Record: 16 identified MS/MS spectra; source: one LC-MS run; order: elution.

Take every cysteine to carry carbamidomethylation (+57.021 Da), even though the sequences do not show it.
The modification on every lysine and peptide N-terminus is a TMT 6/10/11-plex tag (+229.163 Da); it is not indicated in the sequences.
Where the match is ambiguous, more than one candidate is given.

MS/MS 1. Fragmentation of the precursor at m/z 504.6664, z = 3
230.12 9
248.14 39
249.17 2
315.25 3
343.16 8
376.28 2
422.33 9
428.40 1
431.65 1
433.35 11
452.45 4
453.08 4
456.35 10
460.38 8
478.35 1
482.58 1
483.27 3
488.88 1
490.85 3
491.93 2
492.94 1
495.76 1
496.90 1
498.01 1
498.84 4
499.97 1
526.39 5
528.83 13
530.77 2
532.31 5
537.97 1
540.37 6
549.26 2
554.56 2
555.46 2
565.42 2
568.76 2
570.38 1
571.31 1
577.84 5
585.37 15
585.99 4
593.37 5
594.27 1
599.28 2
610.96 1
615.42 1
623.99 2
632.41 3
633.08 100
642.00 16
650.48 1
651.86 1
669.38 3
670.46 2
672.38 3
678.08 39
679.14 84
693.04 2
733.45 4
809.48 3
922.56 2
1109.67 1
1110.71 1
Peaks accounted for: 433.35 -> y2 +GK; 460.38 -> y4²⁺ +EK; 528.83 -> y5²⁺ +H; 585.37 -> y6²⁺ +L; 343.16 -> b1 +L; 456.35 -> b2 +L; 593.37 -> b3 +H; 540.37 -> b5²⁺ +EK; 315.25 -> a1; 498.84 -> parent-H2O³⁺; 594.27 -> b3 iso1
Proposed sequence: LLHEKGK (90%)
Protein's organism: Homo sapiens

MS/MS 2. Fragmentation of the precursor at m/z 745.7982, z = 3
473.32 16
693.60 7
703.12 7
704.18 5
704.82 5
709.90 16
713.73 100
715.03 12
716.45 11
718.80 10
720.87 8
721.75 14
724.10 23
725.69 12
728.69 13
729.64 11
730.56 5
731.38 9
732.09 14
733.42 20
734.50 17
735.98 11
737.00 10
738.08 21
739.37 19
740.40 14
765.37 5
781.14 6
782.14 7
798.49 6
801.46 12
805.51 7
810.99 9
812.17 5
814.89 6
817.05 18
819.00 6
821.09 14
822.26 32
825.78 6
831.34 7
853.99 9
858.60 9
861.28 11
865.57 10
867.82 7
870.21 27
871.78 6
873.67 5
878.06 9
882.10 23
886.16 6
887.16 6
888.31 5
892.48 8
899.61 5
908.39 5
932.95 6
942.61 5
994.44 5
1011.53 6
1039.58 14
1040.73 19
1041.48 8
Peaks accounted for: 473.32 -> y2 +PK; 1011.53 -> y8; 1040.73 -> b5; 882.10 -> b13²⁺
Proposed sequence: KRPSLPSSPSPGLPK (90%)
Protein's organism: Homo sapiens

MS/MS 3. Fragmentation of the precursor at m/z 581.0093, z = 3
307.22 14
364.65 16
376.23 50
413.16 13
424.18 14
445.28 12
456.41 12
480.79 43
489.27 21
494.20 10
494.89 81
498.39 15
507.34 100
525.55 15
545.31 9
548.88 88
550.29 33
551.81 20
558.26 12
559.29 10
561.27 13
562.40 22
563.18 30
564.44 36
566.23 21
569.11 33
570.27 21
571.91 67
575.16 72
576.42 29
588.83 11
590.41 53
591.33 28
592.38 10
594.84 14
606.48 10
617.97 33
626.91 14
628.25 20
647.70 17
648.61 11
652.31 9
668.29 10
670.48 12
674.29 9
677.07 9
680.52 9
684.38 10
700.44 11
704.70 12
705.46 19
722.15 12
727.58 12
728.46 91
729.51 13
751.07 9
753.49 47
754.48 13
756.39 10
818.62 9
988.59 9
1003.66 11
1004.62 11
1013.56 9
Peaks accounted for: 376.23 -> y1 +K; 489.27 -> y2 +I; 590.41 -> y3 +T; 753.49 -> y4 +Y; 1013.56 -> y6 +PY; 507.34 -> y6²⁺; 728.46 -> b4; 413.16 -> b5²⁺ +P; 988.59 -> b6 +Y; 494.89 -> b6²⁺; 626.91 -> b8²⁺ +YT; 617.97 -> b8-H2O²⁺; 575.16 -> parent-H2O³⁺; 729.51 -> b4 iso1; 754.48 -> y4 iso1
Proposed sequence: ITFHPYYTIK (99%)
Protein's organism: Homo sapiens

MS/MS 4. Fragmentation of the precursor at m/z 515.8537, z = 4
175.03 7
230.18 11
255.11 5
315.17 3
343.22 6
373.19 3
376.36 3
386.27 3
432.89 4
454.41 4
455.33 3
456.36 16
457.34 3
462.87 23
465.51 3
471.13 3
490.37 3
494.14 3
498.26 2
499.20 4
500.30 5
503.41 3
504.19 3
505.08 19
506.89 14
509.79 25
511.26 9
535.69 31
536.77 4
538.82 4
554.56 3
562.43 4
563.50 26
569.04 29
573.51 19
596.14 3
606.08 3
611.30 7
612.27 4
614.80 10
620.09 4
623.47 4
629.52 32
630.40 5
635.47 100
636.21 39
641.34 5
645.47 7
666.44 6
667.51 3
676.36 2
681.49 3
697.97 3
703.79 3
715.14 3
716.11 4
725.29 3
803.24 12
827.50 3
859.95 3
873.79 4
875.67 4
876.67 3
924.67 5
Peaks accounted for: 175.03 -> y1 +R; 373.19 -> y3 +PT; 827.50 -> y5 +PK; 924.67 -> y6 +P; 462.87 -> y6²⁺; 697.97 -> y8²⁺ +LK; 803.24 -> y10²⁺ +PL; 535.69 -> y10³⁺; 573.51 -> y11³⁺ +L; 343.22 -> b1 +L; 456.36 -> b2 +L; 666.44 -> b4 +PL; 569.04 -> b6²⁺ +LK; 563.50 -> b9³⁺ +PPK; 629.52 -> b11³⁺ +PT; 511.26 -> parent-H2O⁴⁺; 457.34 -> b2 iso1; 667.51 -> b4 iso1
Proposed sequence: LLPLLKPPKPTR (99%)
Protein's organism: Homo sapiens

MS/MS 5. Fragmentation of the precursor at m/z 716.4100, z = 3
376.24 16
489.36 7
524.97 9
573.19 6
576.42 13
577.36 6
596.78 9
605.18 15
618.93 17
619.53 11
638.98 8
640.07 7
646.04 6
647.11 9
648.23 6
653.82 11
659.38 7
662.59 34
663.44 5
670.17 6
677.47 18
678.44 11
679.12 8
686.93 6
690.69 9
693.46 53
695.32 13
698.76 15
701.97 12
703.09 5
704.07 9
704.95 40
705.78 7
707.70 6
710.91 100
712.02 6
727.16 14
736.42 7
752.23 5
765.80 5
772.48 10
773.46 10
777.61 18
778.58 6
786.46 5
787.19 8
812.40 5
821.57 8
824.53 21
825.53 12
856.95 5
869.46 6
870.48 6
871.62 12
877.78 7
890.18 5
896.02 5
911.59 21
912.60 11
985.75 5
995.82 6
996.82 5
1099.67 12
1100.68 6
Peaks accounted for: 376.24 -> y1 +K; 489.36 -> y2 +L; 576.42 -> y3 +S; 677.47 -> y4 +T; 824.53 -> y5 +F; 911.59 -> y6 +S; 524.97 -> y7²⁺ +H; 638.98 -> y9²⁺ +NN; 659.38 -> b4; 772.48 -> b5 +I; 871.62 -> b6 +V; 985.75 -> b7 +N; 1099.67 -> b8 +N; 618.93 -> b9²⁺ +H; 662.59 -> b10²⁺ +S; 786.46 -> b12²⁺ +FT; 727.16 -> b11-H2O²⁺; 777.61 -> b12-H2O²⁺; 577.36 -> y3 iso1; 825.53 -> y5 iso1; 912.60 -> y6 iso1; 1100.68 -> b8 iso1
Proposed sequence: GLCVIVNNHSFTSLK (99%)
Protein's organism: Homo sapiens

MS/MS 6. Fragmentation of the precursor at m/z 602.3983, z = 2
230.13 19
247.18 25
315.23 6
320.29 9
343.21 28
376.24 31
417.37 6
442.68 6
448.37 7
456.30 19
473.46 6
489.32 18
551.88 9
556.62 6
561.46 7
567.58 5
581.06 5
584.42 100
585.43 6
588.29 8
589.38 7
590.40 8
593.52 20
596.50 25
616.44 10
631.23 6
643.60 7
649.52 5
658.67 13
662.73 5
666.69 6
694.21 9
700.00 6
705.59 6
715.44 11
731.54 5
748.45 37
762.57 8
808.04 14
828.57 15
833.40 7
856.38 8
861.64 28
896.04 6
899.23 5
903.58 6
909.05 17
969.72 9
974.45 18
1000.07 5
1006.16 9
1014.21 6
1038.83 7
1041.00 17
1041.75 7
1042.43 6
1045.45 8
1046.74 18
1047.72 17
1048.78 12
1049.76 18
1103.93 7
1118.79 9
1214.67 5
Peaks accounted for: 376.24 -> y1 +K; 489.32 -> y2 +L; 903.58 -> y6; 448.37 -> b2 +AF; 561.46 -> b3 +L; 715.44 -> b5 +PG; 828.57 -> b6 +L; 593.52 -> parent-H2O²⁺
Proposed sequence: AFLPGLK (90%)

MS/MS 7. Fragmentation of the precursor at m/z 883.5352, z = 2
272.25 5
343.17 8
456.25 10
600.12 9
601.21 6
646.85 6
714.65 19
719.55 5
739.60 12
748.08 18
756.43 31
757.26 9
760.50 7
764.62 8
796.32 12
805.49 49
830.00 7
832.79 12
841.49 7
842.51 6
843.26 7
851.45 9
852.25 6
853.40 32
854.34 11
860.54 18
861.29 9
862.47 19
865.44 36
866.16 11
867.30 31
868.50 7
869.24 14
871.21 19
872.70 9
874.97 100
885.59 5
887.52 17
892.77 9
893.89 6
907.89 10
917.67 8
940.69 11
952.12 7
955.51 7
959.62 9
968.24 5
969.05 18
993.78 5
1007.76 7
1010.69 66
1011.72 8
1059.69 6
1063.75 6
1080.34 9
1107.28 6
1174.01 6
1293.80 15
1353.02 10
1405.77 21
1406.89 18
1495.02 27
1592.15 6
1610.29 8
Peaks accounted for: 272.25 -> y2 +PR; 1010.69 -> y9; 343.17 -> b1 +I; 456.25 -> b2 +L; 600.12 -> b4 +SG; 756.43 -> b5 +R; 853.40 -> b6 +P; 1063.75 -> b8 +PL; 1495.02 -> b12; 748.08 -> b12²⁺; 1592.15 -> b13 +P; 1293.80 -> y12-NH3; 646.85 -> y12-H2O²⁺; 1405.77 -> y13-H2O; 739.60 -> b5-NH3; 874.97 -> parent-H2O²⁺; 757.26 -> b5 iso1; 854.34 -> b6 iso1; 1011.72 -> y9 iso1; 1406.89 -> y13-H2O iso1
Proposed sequence: ILSGRPPLGFLNPR (99%)
Protein's organism: Homo sapiens

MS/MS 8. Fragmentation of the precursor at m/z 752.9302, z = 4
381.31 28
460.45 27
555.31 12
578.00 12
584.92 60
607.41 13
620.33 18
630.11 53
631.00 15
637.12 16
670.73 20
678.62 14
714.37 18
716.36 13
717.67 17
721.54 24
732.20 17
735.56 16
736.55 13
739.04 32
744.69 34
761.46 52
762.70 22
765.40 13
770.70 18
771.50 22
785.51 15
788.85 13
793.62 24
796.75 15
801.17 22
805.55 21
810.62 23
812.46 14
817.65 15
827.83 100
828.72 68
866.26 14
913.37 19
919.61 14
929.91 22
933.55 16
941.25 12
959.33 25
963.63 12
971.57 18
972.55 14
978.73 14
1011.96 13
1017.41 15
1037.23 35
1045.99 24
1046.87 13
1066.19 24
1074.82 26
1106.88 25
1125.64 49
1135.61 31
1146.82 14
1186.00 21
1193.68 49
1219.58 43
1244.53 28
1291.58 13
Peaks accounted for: 607.41 -> y5; 761.46 -> y7 +PG; 381.31 -> y7²⁺; 971.57 -> y9 +PI; 735.56 -> y14²⁺; 555.31 -> b3 +VLI; 919.61 -> b7; 460.45 -> b7²⁺; 770.70 -> b14²⁺; 630.11 -> b11²⁺ or y12²⁺; 678.62 -> b12²⁺ or y13²⁺; 827.83 -> b15²⁺ or y16²⁺; 972.55 -> y9 iso1
Proposed sequence: VLIHGLGPGGQPALNPLSSPIPGTPHPR (90%)
Protein's organism: Homo sapiens

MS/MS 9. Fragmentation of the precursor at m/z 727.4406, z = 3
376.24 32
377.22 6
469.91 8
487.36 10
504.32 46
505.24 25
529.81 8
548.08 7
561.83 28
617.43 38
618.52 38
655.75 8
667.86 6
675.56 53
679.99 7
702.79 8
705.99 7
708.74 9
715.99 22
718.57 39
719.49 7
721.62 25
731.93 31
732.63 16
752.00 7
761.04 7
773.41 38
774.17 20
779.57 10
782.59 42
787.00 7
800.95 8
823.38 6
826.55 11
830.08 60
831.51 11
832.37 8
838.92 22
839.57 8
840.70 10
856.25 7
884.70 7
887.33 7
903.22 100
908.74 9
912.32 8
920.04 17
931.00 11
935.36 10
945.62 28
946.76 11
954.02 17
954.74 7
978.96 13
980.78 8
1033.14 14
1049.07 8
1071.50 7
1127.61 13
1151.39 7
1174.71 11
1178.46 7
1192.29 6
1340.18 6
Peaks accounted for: 376.24 -> y1 +K; 504.32 -> y2 +Q; 617.43 -> y3 +L; 718.57 -> y4 +T; 831.51 -> y5 +L; 945.62 -> y6 +N; 529.81 -> y7²⁺ +L; 469.91 -> b6²⁺; 561.83 -> b8²⁺ +AL; 618.52 -> b9²⁺ +L; 675.56 -> b10²⁺ +N; 731.93 -> b11²⁺ +L; 782.59 -> b12²⁺ +T; 838.92 -> b13²⁺ +L; 903.22 -> b14²⁺ +Q; 487.36 -> y2-NH3; 773.41 -> b12-H2O²⁺; 830.08 -> b13-H2O²⁺; 721.62 -> parent-H2O³⁺; 377.22 -> y1 iso1; 719.49 -> y4 iso1; 946.76 -> y6 iso1
Proposed sequence: AVQHCLALLNLTLQK (99%)
Protein's organism: Homo sapiens

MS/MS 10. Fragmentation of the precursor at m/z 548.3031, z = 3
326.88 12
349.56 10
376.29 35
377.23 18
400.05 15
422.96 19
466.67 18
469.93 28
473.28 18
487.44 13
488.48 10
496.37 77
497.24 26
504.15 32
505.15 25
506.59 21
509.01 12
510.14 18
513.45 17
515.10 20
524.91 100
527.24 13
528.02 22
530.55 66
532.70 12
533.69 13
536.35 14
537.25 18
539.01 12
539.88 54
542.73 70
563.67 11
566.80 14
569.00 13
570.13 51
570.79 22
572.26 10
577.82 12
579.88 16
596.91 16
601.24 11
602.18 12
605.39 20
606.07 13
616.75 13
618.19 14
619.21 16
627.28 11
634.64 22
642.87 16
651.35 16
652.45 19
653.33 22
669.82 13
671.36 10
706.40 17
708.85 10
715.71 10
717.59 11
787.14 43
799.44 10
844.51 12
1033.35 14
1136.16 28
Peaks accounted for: 376.29 -> y1 +K; 799.44 -> y4 +EFM[Oxidation]; 513.45 -> y6²⁺ +PE; 570.13 -> y7²⁺ +L; 844.51 -> b5; 422.96 -> b5²⁺; 653.33 -> y3-NH3; 487.44 -> b6²⁺ or b2-H2O; 542.73 -> parent-H2O³⁺
Proposed sequence: QFLPEEFM[Oxidation]K (98%)
Protein's organism: Homo sapiens

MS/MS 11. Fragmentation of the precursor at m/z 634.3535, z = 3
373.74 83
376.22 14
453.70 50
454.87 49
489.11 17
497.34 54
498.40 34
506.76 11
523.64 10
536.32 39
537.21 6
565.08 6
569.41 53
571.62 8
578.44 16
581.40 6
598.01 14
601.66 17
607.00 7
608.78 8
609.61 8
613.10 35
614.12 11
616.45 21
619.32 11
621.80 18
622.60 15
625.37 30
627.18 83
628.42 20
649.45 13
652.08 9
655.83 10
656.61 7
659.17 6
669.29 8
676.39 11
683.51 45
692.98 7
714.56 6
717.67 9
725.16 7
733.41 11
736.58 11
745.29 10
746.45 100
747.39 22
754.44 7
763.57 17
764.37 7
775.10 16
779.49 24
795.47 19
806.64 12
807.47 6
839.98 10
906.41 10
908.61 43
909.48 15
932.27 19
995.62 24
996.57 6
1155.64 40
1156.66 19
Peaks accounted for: 376.22 -> y1 +K; 536.32 -> y2 +C; 649.45 -> y3 +I; 746.45 -> y4 +P; 373.74 -> y4²⁺; 906.41 -> y5 +C; 453.70 -> y5²⁺; 497.34 -> y6²⁺ +S; 655.83 -> y9²⁺ +GFI; 795.47 -> b5; 908.61 -> b6 +I; 995.62 -> b7 +S; 1155.64 -> b8 +C; 578.44 -> b8²⁺; 683.51 -> b10²⁺ +PI; 763.57 -> b11²⁺ +C; 569.41 -> b8-H2O²⁺; 754.44 -> b11-H2O²⁺; 627.18 -> b9²⁺ or y8²⁺; 537.21 -> y2 iso1; 747.39 -> y4 iso1; 909.48 -> b6 iso1; 996.57 -> b7 iso1; 1156.66 -> b8 iso1
Proposed sequence: ITFGFISCPICK (99%)
Protein's organism: Homo sapiens

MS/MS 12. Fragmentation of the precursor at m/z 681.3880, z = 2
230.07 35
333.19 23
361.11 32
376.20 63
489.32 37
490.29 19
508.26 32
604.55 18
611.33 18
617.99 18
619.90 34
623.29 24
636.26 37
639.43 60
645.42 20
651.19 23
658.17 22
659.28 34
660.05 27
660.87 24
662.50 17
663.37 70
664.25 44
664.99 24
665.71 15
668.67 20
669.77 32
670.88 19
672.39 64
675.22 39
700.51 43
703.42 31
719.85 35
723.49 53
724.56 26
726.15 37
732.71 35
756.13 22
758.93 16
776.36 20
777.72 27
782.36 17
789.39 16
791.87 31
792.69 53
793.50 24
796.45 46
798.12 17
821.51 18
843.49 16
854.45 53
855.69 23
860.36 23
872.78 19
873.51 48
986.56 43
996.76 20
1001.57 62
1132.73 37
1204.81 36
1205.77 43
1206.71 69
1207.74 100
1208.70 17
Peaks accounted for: 376.20 -> y1 +K; 489.32 -> y2 +L; 636.26 -> y3 +F; 723.49 -> y4 +S; 854.45 -> y5 +M; 1001.57 -> y6 +F; 361.11 -> b1 +M; 508.26 -> b2 +F; 639.43 -> b3 +M; 726.15 -> b4 +S; 873.51 -> b5 +F; 986.56 -> b6 +L; 333.19 -> a1; 611.33 -> a3; 672.39 -> parent-H2O²⁺; 724.56 -> y4 iso1
Proposed sequence: MFMSFLK (99%)
Protein's organism: Homo sapiens

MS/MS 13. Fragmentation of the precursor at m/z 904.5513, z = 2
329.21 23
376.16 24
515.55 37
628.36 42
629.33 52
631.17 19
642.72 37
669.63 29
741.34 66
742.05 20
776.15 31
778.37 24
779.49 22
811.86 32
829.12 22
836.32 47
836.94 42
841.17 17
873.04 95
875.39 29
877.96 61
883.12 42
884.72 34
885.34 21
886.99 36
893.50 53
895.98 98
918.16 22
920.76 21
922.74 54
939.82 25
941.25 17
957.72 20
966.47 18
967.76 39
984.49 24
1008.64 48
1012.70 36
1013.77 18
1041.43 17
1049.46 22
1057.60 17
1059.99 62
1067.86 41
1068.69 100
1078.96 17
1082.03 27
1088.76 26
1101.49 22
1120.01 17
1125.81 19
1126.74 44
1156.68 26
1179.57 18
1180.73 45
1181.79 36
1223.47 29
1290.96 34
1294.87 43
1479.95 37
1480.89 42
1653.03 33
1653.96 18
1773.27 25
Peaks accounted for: 376.16 -> y1 +K; 778.37 -> y5; 966.47 -> y7 +ST; 1067.86 -> y8 +T; 1180.73 -> y9 +L; 1479.95 -> y11 +WI; 329.21 -> b1 +V; 515.55 -> b2 +W; 628.36 -> b3 +I; 741.34 -> b4 +L; 1012.70 -> b7-H2O; 1125.81 -> b8-H2O; 895.98 -> parent-H2O²⁺; 1013.77 -> b7-H2O iso1; 1181.79 -> y9 iso1; 1480.89 -> y11 iso1
Proposed sequence: VWILTSTLTTSK (99%)
Protein's organism: Homo sapiens

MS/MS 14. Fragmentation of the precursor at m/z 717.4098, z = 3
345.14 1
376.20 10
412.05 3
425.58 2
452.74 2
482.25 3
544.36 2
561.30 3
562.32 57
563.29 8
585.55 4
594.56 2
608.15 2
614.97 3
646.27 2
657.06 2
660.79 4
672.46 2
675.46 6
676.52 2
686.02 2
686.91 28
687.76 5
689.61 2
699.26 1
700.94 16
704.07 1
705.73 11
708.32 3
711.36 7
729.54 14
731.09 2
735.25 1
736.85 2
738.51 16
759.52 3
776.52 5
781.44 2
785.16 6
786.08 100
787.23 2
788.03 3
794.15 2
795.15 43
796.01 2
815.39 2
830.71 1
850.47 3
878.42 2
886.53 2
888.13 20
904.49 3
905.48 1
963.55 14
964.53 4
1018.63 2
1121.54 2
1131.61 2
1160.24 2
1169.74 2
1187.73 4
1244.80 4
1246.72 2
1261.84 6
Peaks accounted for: 376.20 -> y1 +K; 562.32 -> y2 +W; 675.46 -> y3 +I; 776.52 -> y4 +T; 904.49 -> y5 +Q; 1187.73 -> y8 +PSV; 594.56 -> y8²⁺; 850.47 -> b5; 963.55 -> b6 +L; 1246.72 -> b9 +PSV; 738.51 -> b11²⁺ +QT; 795.15 -> b12²⁺ +I; 888.13 -> b13²⁺ +W; 759.52 -> y4-NH3; 1169.74 -> y8-H2O; 614.97 -> b9-H2O²⁺; 729.54 -> b11-H2O²⁺; 786.08 -> b12-H2O²⁺; 563.29 -> y2 iso1; 676.52 -> y3 iso1; 905.48 -> y5 iso1; 964.53 -> b6 iso1
Proposed sequence: TCLM[Oxidation]VLPSVQTIWK (99%)
Protein's organism: Homo sapiens

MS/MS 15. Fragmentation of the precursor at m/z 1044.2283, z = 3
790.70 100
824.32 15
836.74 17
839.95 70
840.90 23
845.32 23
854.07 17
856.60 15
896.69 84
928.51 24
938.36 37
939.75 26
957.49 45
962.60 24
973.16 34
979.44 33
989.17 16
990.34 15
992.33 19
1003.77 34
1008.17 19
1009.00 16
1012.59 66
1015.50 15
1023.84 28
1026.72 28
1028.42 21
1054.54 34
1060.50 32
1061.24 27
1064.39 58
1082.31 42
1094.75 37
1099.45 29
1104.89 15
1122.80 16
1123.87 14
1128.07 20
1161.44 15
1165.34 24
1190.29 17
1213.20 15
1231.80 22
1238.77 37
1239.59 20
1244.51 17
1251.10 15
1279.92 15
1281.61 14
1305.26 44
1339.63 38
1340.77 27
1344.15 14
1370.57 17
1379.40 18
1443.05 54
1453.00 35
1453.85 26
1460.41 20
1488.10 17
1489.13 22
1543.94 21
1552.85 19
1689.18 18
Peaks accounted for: 1238.77 -> y10; 1339.63 -> y11 +T; 1453.00 -> y12 +I; 845.32 -> y14²⁺ +HV; 1244.51 -> y21²⁺; 1279.92 -> y22²⁺ +A; 1344.15 -> y23²⁺ +Q; 856.60 -> b6; 957.49 -> b7 +T; 1054.54 -> b8 +P; 1443.05 -> b11 +QFL; 790.70 -> b12²⁺ +H; 839.95 -> b13²⁺ +V; 896.69 -> b14²⁺ +I; 1104.89 -> b18²⁺; 1161.44 -> b19²⁺ +L; 1305.26 -> b21²⁺ +QC; 1026.72 -> a8; 1239.59 -> y10 iso1; 1340.77 -> y11 iso1; 1453.85 -> y12 iso1
Proposed sequence: SQQAVLTPQFLHVITSNNLQCFTVR (99%)
Protein's organism: Homo sapiens

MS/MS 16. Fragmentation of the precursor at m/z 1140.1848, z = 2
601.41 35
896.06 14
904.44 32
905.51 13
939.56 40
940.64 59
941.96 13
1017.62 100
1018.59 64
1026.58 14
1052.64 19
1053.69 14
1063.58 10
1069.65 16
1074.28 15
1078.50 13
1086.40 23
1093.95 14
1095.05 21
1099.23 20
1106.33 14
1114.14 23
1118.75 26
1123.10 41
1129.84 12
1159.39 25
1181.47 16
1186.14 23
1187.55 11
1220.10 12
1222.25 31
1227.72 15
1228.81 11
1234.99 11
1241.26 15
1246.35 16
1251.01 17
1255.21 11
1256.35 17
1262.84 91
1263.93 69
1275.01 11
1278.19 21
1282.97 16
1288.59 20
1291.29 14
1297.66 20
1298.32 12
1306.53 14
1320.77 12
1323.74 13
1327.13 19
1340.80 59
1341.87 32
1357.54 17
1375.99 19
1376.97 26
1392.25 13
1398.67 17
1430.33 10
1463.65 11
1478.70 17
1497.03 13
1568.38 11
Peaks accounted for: 601.41 -> y3 +PQK; 939.56 -> y6 +PLQ; 1052.64 -> y7 +I; 1262.84 -> y9 +PI; 1375.99 -> y10 +I; 904.44 -> b6; 1017.62 -> b7 +I; 1227.72 -> b9 +PI; 1340.80 -> b10 +I; 1323.74 -> b10-NH3; 905.51 -> b6 iso1; 1018.59 -> b7 iso1; 1053.69 -> y7 iso1; 1228.81 -> b9 iso1; 1263.93 -> y9 iso1; 1341.87 -> b10 iso1
Proposed sequence: SLCNTVIPIIPLQPQK (90%)
Protein's organism: Homo sapiens

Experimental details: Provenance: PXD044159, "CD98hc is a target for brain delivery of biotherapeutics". The biological source of the sample is Homo sapiens. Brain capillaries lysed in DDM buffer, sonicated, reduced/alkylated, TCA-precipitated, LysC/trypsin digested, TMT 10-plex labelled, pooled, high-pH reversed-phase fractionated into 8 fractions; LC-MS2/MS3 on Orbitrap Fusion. Protein cleavage by trypsin. For these measurements the instrument was Orbitrap Fusion and fragmentation was done by CID. Fragment masses are of low resolution, good to about 0.5 m/z.